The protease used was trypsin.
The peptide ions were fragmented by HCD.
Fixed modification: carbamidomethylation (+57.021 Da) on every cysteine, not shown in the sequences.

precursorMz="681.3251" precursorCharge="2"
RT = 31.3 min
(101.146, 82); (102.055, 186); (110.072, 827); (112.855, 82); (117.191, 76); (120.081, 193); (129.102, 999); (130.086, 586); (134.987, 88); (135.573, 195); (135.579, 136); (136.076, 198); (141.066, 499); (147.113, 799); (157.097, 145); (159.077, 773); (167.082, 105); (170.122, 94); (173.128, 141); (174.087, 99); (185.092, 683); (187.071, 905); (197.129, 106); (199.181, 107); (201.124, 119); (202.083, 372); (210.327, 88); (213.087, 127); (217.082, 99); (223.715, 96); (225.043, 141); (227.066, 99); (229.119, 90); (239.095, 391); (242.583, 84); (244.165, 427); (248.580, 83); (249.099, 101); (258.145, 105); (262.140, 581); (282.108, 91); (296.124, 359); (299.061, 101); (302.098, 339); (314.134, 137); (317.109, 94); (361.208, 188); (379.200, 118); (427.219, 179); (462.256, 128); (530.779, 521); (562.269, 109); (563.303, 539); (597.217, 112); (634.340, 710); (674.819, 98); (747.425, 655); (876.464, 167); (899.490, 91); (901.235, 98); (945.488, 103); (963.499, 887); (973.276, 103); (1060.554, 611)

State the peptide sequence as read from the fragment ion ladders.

Precursor record: m/z 681.3251 | charge 2+ | neutral mass 1360.636 Da.

Start at 19.018 (water plus a proton) and follow the y series from the C-terminus:
y1 147.113: +128.095 = K
y2 262.140: +115.027 = D
y3 361.208: +99.068 = V
y4 462.256: +101.048 = T
y5 563.303: +101.047 = T
y6 634.340: +71.037 = A
y7 747.425: +113.085 = L/I
y8 876.464: +129.039 = E
y9 963.499: +87.035 = S
y10 1060.554: +97.055 = P
Going from the last y ion to the whole peptide (MH+): 301.09 = maybe D + W; order not shown

b series, N-terminal residue first, counted from a proton (1.007):
b(n) 187.071: +186.064 = maybe W, or A + D, or E + G; order not shown
b(n) 302.098: +115.027 = D

Partial sequence: <gap 186.064>DPSELATTVDK. Read L as L or I.

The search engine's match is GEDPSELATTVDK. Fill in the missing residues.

The gap of 186.064 is GE, calculated 186.064.
Peptide mass: 1360.636 Da (calculated).

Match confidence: secure, 99%
Assignments: y1-H2O (129.10), b2 (187.07), y9 (963.50), y1 (147.11), a2 (159.08), y6 (634.34), int PS (185.09), y7 (747.43), y10 (1060.55), y1-NH3 (130.09), y2 (262.14), y5 (563.30), y10(2+) (530.78), int PSE-H2O (296.12), b3 (302.10), y3 (361.21), Imm-E (102.06), int PSEL (427.22), y8 (876.46), int PS-CO (157.10), int TV-CO (173.13), int PSE (314.13), y4 (462.26), int DP (213.09), int TV (201.12), b6-H2O (597.22), int PS-H2O (167.08), y9-H2O (945.49), int SE (217.08)